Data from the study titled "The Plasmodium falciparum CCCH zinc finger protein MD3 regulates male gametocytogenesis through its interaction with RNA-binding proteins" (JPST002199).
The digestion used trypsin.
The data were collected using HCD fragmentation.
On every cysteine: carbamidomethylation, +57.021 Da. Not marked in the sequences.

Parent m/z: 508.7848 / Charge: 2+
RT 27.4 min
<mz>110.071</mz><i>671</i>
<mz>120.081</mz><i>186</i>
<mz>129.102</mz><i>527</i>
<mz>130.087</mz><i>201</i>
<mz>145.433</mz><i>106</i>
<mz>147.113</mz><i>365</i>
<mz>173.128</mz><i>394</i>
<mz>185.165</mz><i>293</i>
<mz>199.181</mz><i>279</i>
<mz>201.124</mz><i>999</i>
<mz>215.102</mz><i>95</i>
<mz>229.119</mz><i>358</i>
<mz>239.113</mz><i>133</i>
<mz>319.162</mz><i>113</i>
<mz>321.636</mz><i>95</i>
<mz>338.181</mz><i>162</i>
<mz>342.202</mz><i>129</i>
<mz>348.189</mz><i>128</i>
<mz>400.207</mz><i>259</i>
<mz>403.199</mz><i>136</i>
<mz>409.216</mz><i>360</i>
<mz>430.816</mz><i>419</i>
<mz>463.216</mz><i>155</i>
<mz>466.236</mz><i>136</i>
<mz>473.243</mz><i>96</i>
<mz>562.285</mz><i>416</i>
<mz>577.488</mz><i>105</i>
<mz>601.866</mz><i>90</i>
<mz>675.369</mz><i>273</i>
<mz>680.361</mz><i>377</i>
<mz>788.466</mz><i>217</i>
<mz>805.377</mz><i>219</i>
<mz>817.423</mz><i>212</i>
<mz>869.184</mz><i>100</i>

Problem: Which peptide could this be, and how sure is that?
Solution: DIIIVDSNK
Probability: 0.98

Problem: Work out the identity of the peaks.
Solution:
* 129.10 = y1-H2O
* 130.09 = y1-NH3
* 147.11 = y1
* 201.12 = a2
* 229.12 = b2
* 342.20 = b3
* 348.19 = y3
* 463.22 = y4
* 562.29 = y5
* 675.37 = y6

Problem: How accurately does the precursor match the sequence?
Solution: By calculation the m/z is 508.7848, which means an error of +0.1 ppm.

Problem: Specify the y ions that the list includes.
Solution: y1, y3, y4, y5 and y6.

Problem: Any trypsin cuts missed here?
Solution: No missed cleavages.

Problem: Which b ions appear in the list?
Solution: b2 and b3.